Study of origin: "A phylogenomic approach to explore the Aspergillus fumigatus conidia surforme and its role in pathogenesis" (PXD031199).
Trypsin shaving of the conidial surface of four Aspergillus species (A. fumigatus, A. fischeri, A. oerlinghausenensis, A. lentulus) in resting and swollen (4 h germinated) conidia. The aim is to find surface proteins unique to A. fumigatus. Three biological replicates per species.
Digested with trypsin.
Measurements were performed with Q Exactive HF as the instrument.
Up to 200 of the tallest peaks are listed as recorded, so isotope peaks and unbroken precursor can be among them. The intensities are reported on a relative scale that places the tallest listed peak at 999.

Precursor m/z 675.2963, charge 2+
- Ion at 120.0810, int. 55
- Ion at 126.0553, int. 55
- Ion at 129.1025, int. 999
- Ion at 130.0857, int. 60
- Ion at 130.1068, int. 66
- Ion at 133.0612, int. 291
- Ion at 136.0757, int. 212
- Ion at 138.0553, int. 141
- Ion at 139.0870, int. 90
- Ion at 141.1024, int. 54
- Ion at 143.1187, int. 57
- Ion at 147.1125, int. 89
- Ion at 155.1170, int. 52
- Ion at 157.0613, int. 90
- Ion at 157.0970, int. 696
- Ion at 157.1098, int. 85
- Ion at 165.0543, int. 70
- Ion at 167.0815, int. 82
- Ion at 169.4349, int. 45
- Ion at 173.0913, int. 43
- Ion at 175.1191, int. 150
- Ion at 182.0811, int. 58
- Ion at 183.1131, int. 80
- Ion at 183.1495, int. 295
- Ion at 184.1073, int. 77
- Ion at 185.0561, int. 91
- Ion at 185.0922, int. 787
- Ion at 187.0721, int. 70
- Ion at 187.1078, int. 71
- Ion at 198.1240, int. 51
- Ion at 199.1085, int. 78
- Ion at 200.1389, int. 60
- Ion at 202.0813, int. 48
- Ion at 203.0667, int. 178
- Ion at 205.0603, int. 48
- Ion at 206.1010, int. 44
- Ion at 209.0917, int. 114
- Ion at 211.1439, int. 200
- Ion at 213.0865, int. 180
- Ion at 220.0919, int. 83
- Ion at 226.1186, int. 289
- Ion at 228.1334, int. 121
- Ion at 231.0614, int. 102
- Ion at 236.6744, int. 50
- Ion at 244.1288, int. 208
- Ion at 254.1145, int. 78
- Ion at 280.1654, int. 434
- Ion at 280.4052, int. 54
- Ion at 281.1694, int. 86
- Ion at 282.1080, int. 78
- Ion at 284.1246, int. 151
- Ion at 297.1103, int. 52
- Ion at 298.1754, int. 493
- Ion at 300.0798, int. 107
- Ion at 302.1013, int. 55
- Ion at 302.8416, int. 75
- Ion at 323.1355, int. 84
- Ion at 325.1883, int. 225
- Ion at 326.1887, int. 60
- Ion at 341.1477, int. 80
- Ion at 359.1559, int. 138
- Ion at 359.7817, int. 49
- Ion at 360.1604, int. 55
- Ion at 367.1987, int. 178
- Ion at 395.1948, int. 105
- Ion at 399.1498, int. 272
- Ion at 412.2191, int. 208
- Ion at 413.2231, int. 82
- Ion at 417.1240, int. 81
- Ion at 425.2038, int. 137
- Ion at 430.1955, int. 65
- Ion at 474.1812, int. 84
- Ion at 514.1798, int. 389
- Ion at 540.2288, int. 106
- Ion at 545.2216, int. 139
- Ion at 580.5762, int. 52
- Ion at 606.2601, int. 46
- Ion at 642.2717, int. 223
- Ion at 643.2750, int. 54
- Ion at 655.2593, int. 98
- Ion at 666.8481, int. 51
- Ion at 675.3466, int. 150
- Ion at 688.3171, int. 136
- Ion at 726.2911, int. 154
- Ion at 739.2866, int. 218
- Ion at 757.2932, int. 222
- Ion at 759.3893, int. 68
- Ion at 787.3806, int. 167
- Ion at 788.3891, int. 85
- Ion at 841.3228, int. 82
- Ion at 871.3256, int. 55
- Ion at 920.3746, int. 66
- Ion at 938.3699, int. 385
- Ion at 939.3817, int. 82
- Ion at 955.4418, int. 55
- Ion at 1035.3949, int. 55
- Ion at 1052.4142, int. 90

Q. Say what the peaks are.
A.
y1: 182.0811
y2: 297.1103
y3: 425.2038
y4: 540.2288
y5: 655.2593
y6: 726.2911
y7: 841.3228
y8: 938.3699
y9: 1052.4142
b2: 185.0922
b3: 298.1754
b4: 412.2191
y8-H2O: 920.3746
y9-NH3: 1035.3949
b2-H2O: 167.0815
b3-H2O: 280.1654
b4-NH3: 395.1948
a2: 157.0970
internal PDA: 284.1246
internal PLN: 325.1883
internal DDK: 359.1559
internal PDAD: 399.1498
internal DADD: 417.1240
internal ADDK: 430.1955
internal DDKD: 474.1812
internal PDADD: 514.1798
internal PDADDK: 642.2717
Imm-Y: 136.0757
b3-H2O isotope: 281.1694
internal PLN isotope: 326.1887
internal DDK isotope: 360.1604
b4 isotope: 413.2231
internal PDADDK isotope: 643.2750
y8 isotope: 939.3817

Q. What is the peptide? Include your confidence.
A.
* SPLNPDADDKDY (prob. 0.99)

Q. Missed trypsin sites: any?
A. The peptide has 1, after K10.